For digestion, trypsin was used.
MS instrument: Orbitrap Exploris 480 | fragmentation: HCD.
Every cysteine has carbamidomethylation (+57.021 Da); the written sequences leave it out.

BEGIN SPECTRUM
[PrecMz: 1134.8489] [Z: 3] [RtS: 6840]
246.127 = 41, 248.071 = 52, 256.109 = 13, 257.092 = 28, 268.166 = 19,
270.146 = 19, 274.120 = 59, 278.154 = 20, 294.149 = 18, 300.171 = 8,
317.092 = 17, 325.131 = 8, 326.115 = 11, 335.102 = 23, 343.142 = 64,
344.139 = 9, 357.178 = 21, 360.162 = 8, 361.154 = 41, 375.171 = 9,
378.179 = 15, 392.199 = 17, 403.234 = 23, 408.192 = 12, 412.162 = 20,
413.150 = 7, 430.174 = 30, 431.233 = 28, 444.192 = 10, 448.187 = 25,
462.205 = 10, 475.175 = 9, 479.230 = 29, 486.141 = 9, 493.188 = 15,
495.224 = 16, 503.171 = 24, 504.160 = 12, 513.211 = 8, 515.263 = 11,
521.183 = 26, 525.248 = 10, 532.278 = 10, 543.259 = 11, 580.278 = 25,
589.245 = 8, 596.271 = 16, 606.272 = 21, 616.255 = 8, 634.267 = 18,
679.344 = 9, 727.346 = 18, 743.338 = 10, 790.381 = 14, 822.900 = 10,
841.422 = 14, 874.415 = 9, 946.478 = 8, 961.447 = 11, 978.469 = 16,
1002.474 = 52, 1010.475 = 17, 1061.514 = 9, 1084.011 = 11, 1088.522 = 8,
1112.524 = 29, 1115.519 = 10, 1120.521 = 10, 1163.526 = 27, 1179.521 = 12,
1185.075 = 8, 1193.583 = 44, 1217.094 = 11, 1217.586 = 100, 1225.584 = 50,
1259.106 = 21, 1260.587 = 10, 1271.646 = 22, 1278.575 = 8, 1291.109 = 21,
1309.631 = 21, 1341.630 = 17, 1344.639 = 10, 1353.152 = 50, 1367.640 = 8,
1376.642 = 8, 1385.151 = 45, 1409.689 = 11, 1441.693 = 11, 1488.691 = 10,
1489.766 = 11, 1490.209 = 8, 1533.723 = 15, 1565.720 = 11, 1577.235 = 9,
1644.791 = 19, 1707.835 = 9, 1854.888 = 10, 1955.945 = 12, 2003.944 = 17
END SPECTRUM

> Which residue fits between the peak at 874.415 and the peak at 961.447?
Gap: 87.032 | Match: serine (S) | Residue mass: 87.032

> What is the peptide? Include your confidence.
WSSCISTM[Oxidation]PLGYPFDRPIDMASFFTSNMK
Estimated probability: 99%
Lower-ranked matches: nothing close

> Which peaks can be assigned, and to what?
m/z 246.127: a2
m/z 248.071: internal SC
m/z 256.109: b2-18
m/z 268.166: internal PLG
m/z 274.120: b2
m/z 278.154: y2
m/z 317.092: internal SSC-18
m/z 335.102: internal SSC
m/z 343.142: b3-18
m/z 360.162: internal IDM
m/z 361.154: b3
m/z 375.171: y3-17
m/z 392.199: y3
m/z 408.192: internal YPF
m/z 431.233: internal PLGY
m/z 448.187: internal SSCI
m/z 462.205: y4-17
m/z 479.230: y4
m/z 493.188: a4
m/z 503.171: b4-18
m/z 521.183: b4
m/z 580.278: y5
m/z 606.272: a5
m/z 616.255: b5-18
m/z 634.267: b5
m/z 727.346: y6
m/z 822.900: y14^2+
m/z 874.415: y7
m/z 961.447: y8
m/z 1002.474: y17^2+
m/z 1084.011: y18^2+
m/z 1112.524: y19^2+
m/z 1115.519: b10-64
m/z 1120.521: b19^2+
m/z 1163.526: y10
m/z 1179.521: b10
m/z 1217.586: y21^2+
m/z 1259.106: y22-64^2+
m/z 1291.109: y22^2+
m/z 1309.631: y23-64^2+
m/z 1341.630: y23^2+
m/z 1353.152: y24-64^2+
m/z 1376.642: y24-17^2+
m/z 1385.151: y24^2+
m/z 1409.689: y25-64^2+
m/z 1441.693: y25^2+
m/z 1488.691: y13
m/z 1644.791: y14
m/z 2003.944: y17

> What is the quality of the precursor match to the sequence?
m/z (calc) = 1134.8482; error = +0.6 ppm.